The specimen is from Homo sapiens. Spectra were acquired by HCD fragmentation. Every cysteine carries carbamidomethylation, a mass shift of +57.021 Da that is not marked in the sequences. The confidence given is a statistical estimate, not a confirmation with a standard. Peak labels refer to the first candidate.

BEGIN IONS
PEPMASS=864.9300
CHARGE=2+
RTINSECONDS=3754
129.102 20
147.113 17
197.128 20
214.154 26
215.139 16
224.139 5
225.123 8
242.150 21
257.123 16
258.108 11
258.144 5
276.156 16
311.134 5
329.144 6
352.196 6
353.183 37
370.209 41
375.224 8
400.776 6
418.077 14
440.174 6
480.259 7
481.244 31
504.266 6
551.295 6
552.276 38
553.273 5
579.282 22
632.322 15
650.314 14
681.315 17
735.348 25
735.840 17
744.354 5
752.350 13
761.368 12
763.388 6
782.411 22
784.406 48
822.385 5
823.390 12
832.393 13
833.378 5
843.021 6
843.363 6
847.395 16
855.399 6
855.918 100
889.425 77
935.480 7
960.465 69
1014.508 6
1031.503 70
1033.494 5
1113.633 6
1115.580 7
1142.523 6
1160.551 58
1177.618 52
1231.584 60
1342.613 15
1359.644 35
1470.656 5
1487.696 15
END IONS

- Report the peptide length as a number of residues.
  16 amino acid residues.

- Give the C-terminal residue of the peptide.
  Lysine (K).

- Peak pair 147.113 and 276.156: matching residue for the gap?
  The gap comes to 129.043. The residue that fits is glutamate (E), residue mass 129.043.

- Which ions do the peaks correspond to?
  147.113 -> y_1 +K | 276.156 -> y_2 +E | 375.224 -> y_3 +V | 504.266 -> y_4 +E | 632.322 -> y_5 +Q | 761.368 -> y_6 +E | 889.425 -> y_8 +GA | 960.465 -> y_9 +A | 1031.503 -> y_10 +A | 1160.551 -> y_11 +Q(+0.98) | 1231.584 -> y_12 +A | 1359.644 -> y_13 +Q | 1487.696 -> y_14 +Q | 744.354 -> y_14^2 | 242.150 -> b_2 +QL | 370.209 -> b_3 +Q | 129.102 -> y_1-H2O | 258.144 -> y_2-H2O | 1142.523 -> y_11-H2O | 1342.613 -> y_13-NH3 | 1470.656 -> y_14-NH3 | 735.348 -> y_14-H2O^2 | 735.840 -> y_14-NH3^2 | 224.139 -> b_2-H2O | 225.123 -> b_2-NH3 | 352.196 -> b_3-H2O | 353.183 -> b_3-NH3 | 480.259 -> b_4-H2O | 481.244 -> b_4-NH3 | 551.295 -> b_5-H2O | 552.276 -> b_5-NH3 | 681.315 -> b_6-NH3 | 752.350 -> b_7-NH3 | 823.390 -> b_8-NH3 | 214.154 -> a_2 | 855.918 -> parent-H2O^2 | 257.123 -> int(QQ) | 258.108 -> int(EQ) | 329.144 -> int(QAQ(+0.98))

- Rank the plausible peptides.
  QLQQAQ(+0.98)AAGAEQEVEK
Certainty: firm
Not ruled out: none

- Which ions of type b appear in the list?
  b2 and b3.

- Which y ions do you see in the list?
  y1, y2, y3, y4, y5, y6, y8, y9, y10, y11, y12, y13 and y14.

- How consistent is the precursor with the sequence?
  +7.4 ppm, based on a calculated m/z of 864.9236.